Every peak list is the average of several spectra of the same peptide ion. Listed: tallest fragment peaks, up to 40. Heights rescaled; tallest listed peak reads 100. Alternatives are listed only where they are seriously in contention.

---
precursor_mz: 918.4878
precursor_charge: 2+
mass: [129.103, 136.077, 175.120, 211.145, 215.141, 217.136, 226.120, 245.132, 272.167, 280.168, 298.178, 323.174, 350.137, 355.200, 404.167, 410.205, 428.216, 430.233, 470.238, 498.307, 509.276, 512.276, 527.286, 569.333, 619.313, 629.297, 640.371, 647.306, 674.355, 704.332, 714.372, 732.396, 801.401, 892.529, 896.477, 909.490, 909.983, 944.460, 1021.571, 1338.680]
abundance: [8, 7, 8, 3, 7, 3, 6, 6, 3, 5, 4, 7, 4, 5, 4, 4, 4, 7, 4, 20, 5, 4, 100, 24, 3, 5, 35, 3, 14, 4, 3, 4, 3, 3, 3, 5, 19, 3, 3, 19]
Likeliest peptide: RLIDMGEEIGLATVYR
Probability correct: 90%
Lower-ranked matches: nothing close
Chemical formula: C80H134N22O25S
Calculated mass: 1834.9611 Da
Matched intensity: 23%
Source protein: Ferric uptake regulation protein (fur, P0A9A9)
Protein's organism: Escherichia coli
Residues the ladder does not order: R1-D4, M5-E7, I9-Y15
Fragment ions:
- 175.120: y1+
- 892.529: y8+
- 1021.571: y9+
- 1338.680: y12+
- 498.307: b4+
- 944.460: b8+
- 909.490: p-H2O++
- 909.983: p-NH3++
- 272.167: int ATV
- 136.077: imm. Y

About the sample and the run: The material is from Escherichia coli. Fragmentation by HCD.